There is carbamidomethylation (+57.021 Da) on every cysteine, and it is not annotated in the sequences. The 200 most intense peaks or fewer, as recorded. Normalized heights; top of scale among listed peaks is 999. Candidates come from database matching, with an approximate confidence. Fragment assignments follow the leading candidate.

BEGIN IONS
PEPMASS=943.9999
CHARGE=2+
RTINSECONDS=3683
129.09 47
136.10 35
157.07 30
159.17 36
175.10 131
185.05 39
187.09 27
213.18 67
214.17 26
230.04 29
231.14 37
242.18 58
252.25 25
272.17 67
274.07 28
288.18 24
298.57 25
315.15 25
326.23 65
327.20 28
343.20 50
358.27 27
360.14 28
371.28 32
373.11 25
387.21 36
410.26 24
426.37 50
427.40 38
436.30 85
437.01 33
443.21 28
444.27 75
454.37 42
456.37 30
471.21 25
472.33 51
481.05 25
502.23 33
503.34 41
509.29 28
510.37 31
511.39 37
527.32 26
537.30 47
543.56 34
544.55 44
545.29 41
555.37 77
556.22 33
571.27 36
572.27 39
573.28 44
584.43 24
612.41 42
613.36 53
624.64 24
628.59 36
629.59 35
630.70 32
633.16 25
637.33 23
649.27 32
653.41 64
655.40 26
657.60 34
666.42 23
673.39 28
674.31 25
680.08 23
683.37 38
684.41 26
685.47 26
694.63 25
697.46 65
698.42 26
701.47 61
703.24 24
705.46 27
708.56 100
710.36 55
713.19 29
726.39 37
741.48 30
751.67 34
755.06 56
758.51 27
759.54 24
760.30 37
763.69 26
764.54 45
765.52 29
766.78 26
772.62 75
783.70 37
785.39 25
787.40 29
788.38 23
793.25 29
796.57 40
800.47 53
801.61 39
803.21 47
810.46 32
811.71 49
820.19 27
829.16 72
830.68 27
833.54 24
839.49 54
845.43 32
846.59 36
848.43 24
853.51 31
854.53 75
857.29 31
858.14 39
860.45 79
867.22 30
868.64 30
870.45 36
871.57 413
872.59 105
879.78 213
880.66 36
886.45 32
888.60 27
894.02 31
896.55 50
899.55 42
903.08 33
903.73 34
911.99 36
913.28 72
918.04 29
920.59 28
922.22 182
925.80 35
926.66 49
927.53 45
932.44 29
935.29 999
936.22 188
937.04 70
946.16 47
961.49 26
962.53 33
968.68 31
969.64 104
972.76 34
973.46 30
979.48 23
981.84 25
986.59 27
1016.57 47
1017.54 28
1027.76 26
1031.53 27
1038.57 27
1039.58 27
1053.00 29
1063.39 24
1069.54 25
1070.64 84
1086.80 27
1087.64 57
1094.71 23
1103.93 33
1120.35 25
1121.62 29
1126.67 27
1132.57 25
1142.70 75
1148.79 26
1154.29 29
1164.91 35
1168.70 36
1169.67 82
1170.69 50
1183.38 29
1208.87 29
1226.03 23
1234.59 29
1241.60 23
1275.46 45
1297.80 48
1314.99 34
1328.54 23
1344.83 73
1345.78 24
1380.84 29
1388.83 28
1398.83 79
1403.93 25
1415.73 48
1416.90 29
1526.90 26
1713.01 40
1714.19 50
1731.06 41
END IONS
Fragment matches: 175.10 y1 +R, 758.51 y6, 871.57 y7 +L, 986.59 y8 +D, 1087.64 y9 +T, 708.56 y12^2 +TQV, 879.78 y15^2 +TLQ, 231.14 b2 +ET, 472.33 b4 +LQ, 701.47 b6 +TQ, 800.47 b7 +V, 1016.57 b9 +TD, 1713.01 b15, 969.64 y8-NH3, 1070.64 y9-NH3, 1169.67 y10-NH3, 326.23 b3-H2O, 683.37 b6-H2O, 545.29 a5, 673.39 a6, 935.29 p-H2O^2, 872.59 y7 iso1, 1017.54 b9 iso1, 1170.69 y10-NH3 iso1, 1714.19 b15 iso1
Possible peptides:
#1 ETLQTQVTDLQGELRR | 0.99
Modified residues: none; Formula: C78H135N25O29; Calculated mass: 1885.9858 Da; Cleavages seen: 9 of 15; From protein: G protein gamma domain-containing protein (TGME49_252880, S8FDT0); Residues: 2642-2657; Species: Toxoplasma gondii; Precursor neutral mass: 1885.985 Da; Order taken from the database: L3-Q4, T5-Q6, Q11-R15

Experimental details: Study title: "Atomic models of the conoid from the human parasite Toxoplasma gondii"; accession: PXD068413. This one is from Toxoplasma gondii. The protease here was trypsin. The mass spectrometer used for acquisition was Orbitrap Eclipse. Fragment tolerance: 0.5 m/z.